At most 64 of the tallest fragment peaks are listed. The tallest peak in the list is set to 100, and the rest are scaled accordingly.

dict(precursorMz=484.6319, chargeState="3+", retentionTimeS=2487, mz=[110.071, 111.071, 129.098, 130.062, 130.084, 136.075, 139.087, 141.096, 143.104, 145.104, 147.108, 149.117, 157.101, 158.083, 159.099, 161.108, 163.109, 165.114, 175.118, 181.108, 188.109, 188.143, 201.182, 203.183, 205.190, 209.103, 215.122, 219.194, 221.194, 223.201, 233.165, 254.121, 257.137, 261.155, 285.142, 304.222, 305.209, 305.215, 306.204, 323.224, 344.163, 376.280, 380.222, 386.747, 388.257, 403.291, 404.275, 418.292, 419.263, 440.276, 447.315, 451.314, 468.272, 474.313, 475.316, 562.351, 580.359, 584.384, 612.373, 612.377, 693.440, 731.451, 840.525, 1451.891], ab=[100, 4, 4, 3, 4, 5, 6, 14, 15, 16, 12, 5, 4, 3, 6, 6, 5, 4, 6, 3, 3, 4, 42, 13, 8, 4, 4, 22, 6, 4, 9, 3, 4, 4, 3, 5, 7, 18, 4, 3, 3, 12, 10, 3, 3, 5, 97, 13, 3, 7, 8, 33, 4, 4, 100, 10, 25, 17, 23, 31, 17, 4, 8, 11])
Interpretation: (+304.21)-VAHFLEK(+304.21)
Estimated confidence: near certain
PTMs: an iTRAQ 8-plex tag on the N-terminus and an iTRAQ 8-plex tag on K7
Explained intensity: 57%
Organism: Homo sapiens
Measured neutral mass: 1450.874 Da
Order taken from the database: none
Assignments: 475.316 (b2), 110.071 (Imm-H), 404.275 (b1), 451.314 (y1), 612.377 (b3), 580.359 (y2), 584.384 (a3), 693.440 (y3), 376.280 (a1), 380.222 (b4^2+), 562.351 (y2-H2O), 447.315 (a2), 840.525 (y4), 305.209 (cleaved tag), 209.103 (int(AH)), 181.108 (int(AH-CO))

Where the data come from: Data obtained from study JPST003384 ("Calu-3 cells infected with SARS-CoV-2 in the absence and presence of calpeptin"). The biological source of the sample is Homo sapiens. Conditions of this sample: strain: Calu-3; material: cells. Digested with trypsin. Recorded on TripleTOF 5600.